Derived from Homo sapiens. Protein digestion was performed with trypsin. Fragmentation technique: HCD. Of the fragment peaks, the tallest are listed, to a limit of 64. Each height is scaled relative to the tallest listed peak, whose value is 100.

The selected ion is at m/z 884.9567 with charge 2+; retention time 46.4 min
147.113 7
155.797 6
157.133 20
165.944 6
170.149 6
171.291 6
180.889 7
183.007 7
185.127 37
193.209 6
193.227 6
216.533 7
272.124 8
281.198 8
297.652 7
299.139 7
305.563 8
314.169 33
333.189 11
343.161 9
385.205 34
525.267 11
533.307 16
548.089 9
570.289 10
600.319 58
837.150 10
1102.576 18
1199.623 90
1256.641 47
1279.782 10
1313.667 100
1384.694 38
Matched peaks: 147.113 is y1 +K, 333.189 is y2 +W, 533.307 is y4 +SL, 1102.576 is y9, 1199.623 is y10 +P, 600.319 is y10(2+), 1256.641 is y11 +G, 1313.667 is y12 +G, 1384.694 is y13 +A, 185.127 is b2 +AL, 314.169 is b3 +E, 385.205 is b4 +A, 570.289 is b7 +AGG, 157.133 is a2, 272.124 is int EAA
Best hit: ALEAAGGPPEETLSLWK (almost certain, 99%)
Theoretical neutral mass: 1767.9043 Da; Error: -3.1 ppm; Cleavages seen: 10 of 16; Protein match: Endonuclease V (ENDOV, Q8N8Q3); Residues: 2-18; Residues the ladder does not order: A1-L2, P9-L13, S14-L15